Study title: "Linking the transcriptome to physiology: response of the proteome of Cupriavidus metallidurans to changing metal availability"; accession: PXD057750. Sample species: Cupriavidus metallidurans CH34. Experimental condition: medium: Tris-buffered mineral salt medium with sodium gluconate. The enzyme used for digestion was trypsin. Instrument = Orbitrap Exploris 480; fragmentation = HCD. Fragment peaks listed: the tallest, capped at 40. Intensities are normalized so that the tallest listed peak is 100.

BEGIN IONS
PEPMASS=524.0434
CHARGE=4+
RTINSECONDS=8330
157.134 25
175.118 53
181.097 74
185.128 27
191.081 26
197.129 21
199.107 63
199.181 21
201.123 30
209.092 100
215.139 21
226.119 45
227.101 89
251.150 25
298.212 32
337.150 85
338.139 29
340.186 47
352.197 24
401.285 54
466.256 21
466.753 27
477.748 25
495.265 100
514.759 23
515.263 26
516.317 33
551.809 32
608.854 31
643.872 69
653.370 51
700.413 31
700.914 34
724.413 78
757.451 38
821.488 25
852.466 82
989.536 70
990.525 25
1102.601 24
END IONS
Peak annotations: 175.118 is y1 +R; 401.285 is y3 +LL; 516.317 is y4 +D; 653.370 is y5 +H; 724.413 is y6 +A; 852.466 is y7 +Q; 989.536 is y8 +H; 495.265 is y8 2+; 1102.601 is y9 +L; 551.809 is y9 2+; 643.872 is y11 2+ +AL; 700.413 is y12 2+ +L; 821.488 is y14 2+ +EL; 227.101 is b2 +EP; 209.092 is b2-H2O; 337.150 is b3-H2O; 338.139 is b3-NH3; 199.107 is a2; 157.134 is internal LA-CO; 185.128 is internal LA; 226.119 is internal PQ; 251.150 is internal LH; 298.212 is internal LLA; 340.186 is internal PEL; 700.914 is y12 2+ isotope
Likeliest peptide: EPQPELLALLHQAHDLLR, confident
Modified residues: none | Error: +0.7 ppm | Share of listed intensity explained: 75% | Bonds covered: 12 of 17 | Source protein: Chemotaxis protein CheA (pilL2, Q1LQL7) | Residues: 825-842 | Species: Cupriavidus metallidurans | Neutral mass: 2092.144 Da